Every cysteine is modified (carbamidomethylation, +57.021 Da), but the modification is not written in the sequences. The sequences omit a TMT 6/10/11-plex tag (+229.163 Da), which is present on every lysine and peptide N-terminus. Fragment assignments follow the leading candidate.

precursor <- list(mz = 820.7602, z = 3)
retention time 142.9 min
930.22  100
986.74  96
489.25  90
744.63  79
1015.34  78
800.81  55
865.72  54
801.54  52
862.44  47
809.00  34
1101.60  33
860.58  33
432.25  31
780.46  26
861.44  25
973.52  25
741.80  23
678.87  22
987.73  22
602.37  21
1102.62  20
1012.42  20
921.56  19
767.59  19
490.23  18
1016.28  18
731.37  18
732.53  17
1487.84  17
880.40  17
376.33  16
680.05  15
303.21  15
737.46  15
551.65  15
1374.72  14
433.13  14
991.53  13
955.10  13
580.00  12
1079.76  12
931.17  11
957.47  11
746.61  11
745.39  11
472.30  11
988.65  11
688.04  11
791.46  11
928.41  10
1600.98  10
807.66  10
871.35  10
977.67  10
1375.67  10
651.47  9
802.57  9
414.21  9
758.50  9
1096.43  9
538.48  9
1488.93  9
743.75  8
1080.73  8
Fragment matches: y2 +QR at 303.21; y3 +E at 432.25; y4 +G at 489.25; y5 +L at 602.37; y6 +E at 731.37; y8 +IE at 973.52; b8 at 1101.60; b9(2+) +G at 580.00; b11 +SE at 1374.72; b11(2+) at 688.04; b12 +I at 1487.84; b12(2+) at 744.63; b14(2+) +IE at 865.72; b15(2+) +E at 930.22; b16(2+) +L at 986.74; b17(2+) +G at 1015.34; b18(2+) +E at 1079.76; b11-H2O(2+) at 678.87; b16-H2O(2+) at 977.67; y3-H2O or b2 at 414.21; y14(2+) or b13(2+) at 800.81; b6 or y7 at 860.58; b13 or y14 at 1600.98; y4+i at 490.23; b8+i at 1102.62; b11+i at 1375.67; b12+i at 1488.93
Proposed sequence: IATETDQIGSEIIEELGEQR (99%)
Modifications: only the fixed ones | Formula: C101[13C]4H175N26[15N]O40 | Theoretical neutral mass: 2459.2594 Da | Explained intensity: 60% | Protein match: Vesicle transport through interaction with t-SNAREs homolog 1B (VTI1B, Q9UEU0) | Protein positions: 152-171 | Organism: Homo sapiens | Measured neutral mass: 2459.259 Da

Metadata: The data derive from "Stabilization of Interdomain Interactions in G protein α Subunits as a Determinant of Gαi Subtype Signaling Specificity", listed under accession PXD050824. The origin of the sample is Homo sapiens. Enzymatic digestion was performed using trypsin. Setup: Orbitrap Fusion, CID. Fragments were measured at unit resolution, so match them within 0.5 m/z.